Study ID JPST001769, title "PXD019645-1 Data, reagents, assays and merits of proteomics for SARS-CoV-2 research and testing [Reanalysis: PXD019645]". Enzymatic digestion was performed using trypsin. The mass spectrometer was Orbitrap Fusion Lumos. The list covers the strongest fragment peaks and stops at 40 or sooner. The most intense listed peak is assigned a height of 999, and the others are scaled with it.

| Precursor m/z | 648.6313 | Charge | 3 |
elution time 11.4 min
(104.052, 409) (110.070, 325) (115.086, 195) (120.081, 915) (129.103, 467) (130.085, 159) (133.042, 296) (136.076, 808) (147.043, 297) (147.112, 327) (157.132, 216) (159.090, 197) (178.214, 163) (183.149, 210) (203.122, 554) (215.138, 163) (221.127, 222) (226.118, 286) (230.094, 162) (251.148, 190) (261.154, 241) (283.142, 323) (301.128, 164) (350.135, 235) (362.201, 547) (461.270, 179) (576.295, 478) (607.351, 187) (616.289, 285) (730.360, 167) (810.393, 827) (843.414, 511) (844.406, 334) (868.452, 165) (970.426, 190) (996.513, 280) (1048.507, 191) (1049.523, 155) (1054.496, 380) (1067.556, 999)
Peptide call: AIYHMLNMC[Carbamidomethyl]SFDVTNK
How sure: very strong
Modifications: carbamidomethylation on C9; Chemical formula: C84H130N22O25S3; Bonds covered: 9 of 15; Neutral mass: 1942.872 Da
Peaks accounted for:
- 120.081: immonium F
- 810.393: y7
- 136.076: immonium Y
- 362.201: y3
- 843.414: b7
- 576.295: y5
- 129.103: y1-H2O
- 104.052: immonium M
- 147.112: y1
- 110.070: immonium H
- 133.042: immonium C(cam)
- 616.289: b5
- 261.154: y2
- 350.135: internal SFD
- 157.132: a2
- 970.426: y8
- 461.270: y4
- 301.128: internal YH
- 130.085: y1-NH3